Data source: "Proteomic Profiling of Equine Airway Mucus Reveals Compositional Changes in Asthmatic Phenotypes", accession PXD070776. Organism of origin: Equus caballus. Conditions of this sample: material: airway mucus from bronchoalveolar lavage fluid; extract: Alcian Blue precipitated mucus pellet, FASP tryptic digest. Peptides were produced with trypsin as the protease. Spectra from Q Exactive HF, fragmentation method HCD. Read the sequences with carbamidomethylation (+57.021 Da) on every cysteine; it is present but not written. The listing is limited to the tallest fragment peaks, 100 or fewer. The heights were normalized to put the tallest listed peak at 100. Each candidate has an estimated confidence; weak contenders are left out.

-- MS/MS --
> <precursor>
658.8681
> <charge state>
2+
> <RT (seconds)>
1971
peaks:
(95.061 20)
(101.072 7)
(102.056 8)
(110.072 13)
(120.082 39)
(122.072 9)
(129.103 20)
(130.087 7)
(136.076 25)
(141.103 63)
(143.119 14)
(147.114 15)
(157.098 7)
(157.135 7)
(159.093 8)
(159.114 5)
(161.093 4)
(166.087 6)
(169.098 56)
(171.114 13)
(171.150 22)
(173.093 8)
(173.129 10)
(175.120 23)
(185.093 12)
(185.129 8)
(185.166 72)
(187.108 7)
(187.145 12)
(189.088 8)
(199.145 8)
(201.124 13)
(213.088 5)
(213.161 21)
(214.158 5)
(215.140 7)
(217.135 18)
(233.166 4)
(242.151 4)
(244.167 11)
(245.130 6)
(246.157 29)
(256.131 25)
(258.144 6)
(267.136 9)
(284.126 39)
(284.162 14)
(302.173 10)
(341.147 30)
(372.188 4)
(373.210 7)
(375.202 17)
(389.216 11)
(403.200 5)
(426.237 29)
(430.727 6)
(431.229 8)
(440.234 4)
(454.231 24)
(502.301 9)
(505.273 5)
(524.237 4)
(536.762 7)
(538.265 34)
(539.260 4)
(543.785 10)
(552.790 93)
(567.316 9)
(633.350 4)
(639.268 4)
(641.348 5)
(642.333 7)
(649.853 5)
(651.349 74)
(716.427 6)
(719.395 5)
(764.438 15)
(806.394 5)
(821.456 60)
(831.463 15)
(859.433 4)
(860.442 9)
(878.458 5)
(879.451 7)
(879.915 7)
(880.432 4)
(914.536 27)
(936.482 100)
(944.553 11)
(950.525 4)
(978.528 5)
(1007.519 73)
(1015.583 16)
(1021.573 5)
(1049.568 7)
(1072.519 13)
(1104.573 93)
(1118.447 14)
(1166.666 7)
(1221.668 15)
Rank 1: LVPADGILYEAR (0.99)
Molecular formula: C60H97N15O18
Theoretical neutral mass: 1315.7136 Da
Intensity explained: 58%
Bond coverage: 10 of 11
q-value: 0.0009
Source protein: Thymidine phosphorylase (TYMP, A0A9L0T2D6)
Residues: 194-205
Neutral mass: 1315.722 Da
Order not shown by the fragments: L1-V2
Ions assigned: 175.120 -> y1 +R | 246.157 -> y2 +A | 375.202 -> y3 +E | 538.265 -> y4 +Y | 651.349 -> y5 +L | 764.438 -> y6 +I | 821.456 -> y7 +G | 936.482 -> y8 +D | 1007.519 -> y9 +A | 1104.573 -> y10 +P | 552.790 -> y10(2+) | 213.161 -> b2 +LV | 543.785 -> y10-H2O(2+) | 185.166 -> a2 | 141.103 -> PA-CO internal | 143.119 -> GI-CO internal | 169.098 -> PA internal | 171.114 -> GI internal | 284.126 -> PAD internal | 341.147 -> PADG internal | 454.231 -> PADGI internal | 567.316 -> PADGIL internal | 102.056 -> immonium E | 136.076 -> immonium Y